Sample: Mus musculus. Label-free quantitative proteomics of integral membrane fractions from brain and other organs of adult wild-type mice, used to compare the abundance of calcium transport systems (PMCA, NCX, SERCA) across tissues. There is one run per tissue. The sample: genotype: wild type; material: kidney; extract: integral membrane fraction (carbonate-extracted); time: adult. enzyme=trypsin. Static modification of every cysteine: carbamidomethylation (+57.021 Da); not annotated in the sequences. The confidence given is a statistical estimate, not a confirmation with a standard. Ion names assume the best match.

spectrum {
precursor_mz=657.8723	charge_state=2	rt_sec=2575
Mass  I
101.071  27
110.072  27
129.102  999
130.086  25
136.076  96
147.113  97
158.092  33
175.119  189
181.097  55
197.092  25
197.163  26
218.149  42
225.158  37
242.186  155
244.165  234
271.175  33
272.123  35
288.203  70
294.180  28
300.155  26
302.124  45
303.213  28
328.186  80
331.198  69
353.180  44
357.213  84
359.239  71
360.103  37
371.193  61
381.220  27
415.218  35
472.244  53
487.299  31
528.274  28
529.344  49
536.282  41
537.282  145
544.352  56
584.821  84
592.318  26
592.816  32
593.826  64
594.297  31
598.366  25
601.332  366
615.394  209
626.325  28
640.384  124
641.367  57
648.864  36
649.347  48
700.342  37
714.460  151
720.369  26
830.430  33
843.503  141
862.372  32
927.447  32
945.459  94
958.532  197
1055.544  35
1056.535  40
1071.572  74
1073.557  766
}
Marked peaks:
- y1+, 147.113
- y2+, 303.213
- y4+, 544.352
- y5+, 615.394
- y6+, 714.460
- y7+, 843.503
- y8+, 958.532
- y9+, 1073.557
- y9++, 537.282
- y10++, 601.332
- b2+, 242.186
- b3+, 357.213
- b4+, 472.244
- b6+, 700.342
- b10++, 584.821
- y1-H2O+, 129.102
- y1-NH3+, 130.086
- y5-NH3+, 598.366
- y9-H2O+, 1055.544
- y9-NH3+, 1056.535
- y9-H2O++, 528.274
- y10-H2O++, 592.318
- y10-NH3++, 592.816
- b2-NH3+, 225.158
- precursor-H2O++, 648.864
- internal EVA, 300.155
- internal DDE, 360.103
- Q immonium, 101.071
Match: LKDDEVAQLRK
Probability: 99%
Precursor mass error: -0.2 ppm | Share of listed intensity explained: 65% | Bond coverage: 9 of 10 | Protein: L-lactate dehydrogenase B chain (Ldhb, P16125) | Protein positions: 309-319 | Precursor neutral mass: 1313.730 Da